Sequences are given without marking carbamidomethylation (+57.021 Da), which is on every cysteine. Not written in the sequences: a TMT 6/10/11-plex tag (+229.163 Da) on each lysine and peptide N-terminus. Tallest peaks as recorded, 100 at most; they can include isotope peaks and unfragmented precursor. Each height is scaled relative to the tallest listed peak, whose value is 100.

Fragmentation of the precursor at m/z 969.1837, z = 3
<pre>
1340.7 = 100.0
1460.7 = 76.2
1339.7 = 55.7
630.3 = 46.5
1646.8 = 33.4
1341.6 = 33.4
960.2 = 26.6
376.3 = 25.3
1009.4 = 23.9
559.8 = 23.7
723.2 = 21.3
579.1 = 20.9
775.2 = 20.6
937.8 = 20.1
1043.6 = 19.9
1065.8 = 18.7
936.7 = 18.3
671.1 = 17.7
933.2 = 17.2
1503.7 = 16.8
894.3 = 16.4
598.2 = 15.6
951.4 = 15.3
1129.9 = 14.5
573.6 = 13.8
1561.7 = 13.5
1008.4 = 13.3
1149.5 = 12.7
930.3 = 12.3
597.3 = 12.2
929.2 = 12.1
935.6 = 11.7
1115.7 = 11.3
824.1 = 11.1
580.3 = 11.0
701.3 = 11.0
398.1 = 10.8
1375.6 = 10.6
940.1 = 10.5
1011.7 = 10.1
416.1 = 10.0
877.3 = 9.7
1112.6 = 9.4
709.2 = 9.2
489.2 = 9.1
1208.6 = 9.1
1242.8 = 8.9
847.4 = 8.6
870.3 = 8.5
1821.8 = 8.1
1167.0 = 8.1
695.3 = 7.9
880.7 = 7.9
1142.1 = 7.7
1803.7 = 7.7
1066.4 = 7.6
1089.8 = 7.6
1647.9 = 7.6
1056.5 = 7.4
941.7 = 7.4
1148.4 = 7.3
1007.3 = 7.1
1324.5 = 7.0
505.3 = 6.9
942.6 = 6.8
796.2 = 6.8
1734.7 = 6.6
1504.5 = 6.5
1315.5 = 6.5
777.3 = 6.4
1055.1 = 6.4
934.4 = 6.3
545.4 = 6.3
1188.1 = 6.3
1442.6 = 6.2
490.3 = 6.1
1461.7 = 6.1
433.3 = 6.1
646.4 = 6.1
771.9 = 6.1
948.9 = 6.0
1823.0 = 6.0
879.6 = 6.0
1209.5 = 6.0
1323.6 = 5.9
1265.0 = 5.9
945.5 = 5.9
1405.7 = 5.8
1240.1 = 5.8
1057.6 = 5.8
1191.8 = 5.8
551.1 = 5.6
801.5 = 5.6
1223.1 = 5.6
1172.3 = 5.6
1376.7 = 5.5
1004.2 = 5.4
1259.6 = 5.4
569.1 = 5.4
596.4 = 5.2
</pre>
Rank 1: TTITEPHHIWPTLTDEEWIK (99%)
Monoisotopic mass: 2904.5427 Da
Matched intensity: 30%
Bond coverage: 12 of 19
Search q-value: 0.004
Stretches of unproven order: T1-I3, P6-H7, T12-L13, T14-E16, E17-W18
Peak annotations: y(1)+ at 376.3 | y(2)+ at 489.2 | b(7)++ at 505.3 | b(3)+ at 545.4 | b(8)++ at 573.6 | b(9)++ at 630.3 | b(4)+ at 646.4 | b(16)+++ at 701.3 | b(10)++ at 723.2 | b(11)++ at 771.9 | b(5)+ at 775.2 | y(11)++ at 824.1 | y(12)++ at 880.7 | y(13)-H2O++ at 940.1 | y(13)++ at 948.9 | b(7)+ at 1009.4 | y(15)++ at 1065.8 | y(7)+ at 1149.5 | b(9)+ at 1259.6 | y(10)+ at 1460.7 | y(10)+ M+1 at 1461.7 | y(11)+ at 1646.8 | y(11)+ M+1 at 1647.9

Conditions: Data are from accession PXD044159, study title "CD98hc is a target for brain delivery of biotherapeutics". Sample: Homo sapiens. The sample was digested using trypsin. The instrument was Orbitrap Fusion, and the fragmentation method was CID. Expect fragment mass errors of up to 0.5 m/z.